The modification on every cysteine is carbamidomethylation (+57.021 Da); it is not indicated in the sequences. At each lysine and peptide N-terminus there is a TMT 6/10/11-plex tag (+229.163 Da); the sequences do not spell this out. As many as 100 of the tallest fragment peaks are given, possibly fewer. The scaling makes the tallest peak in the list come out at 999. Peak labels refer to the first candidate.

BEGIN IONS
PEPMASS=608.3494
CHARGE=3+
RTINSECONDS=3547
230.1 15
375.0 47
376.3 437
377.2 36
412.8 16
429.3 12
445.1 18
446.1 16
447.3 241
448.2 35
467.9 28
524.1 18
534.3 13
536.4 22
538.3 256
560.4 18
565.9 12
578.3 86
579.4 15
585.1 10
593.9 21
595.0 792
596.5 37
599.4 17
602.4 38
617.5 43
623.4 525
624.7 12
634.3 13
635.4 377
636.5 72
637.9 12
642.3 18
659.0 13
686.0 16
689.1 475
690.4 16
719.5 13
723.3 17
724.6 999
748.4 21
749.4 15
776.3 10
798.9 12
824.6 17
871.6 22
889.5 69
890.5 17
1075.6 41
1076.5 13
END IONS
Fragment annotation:
m/z 376.3: y1+ +K
m/z 447.3: y2+ +A
m/z 578.3: y3+ +M
m/z 635.4: y4+ +G
m/z 375.0: y5++ +L
m/z 467.9: y6++ +W
m/z 889.5: b6+
m/z 1075.6: b7+ +W
m/z 538.3: b7++
m/z 595.0: b8++ +L
m/z 623.4: b9++ +G
m/z 689.1: b10++ +M
m/z 724.6: b11++ +A
m/z 377.2: y1+ M+1
m/z 448.2: y2+ M+1
m/z 579.4: y3+ M+1
m/z 636.5: y4+ M+1
m/z 890.5: b6+ M+1
m/z 1076.5: b7+ M+1
Candidate: NEFVGLWLGMAK
Confidence: 99%
Chemical formula: C80[13C]8H137N17[15N]2O20S
Precursor mass error: +2.6 ppm
Intensity explained: 89%
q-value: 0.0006
Measured neutral mass: 1822.026 Da
Order taken from the database: N1-L6

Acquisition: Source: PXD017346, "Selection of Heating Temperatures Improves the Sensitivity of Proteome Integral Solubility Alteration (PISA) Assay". Derived from Homo sapiens. The sample: material: cell line lysate. The proteins were cleaved with trypsin. Precursors were fragmented using CID; instrument: Orbitrap Fusion. Fragment tolerance: 0.5 m/z.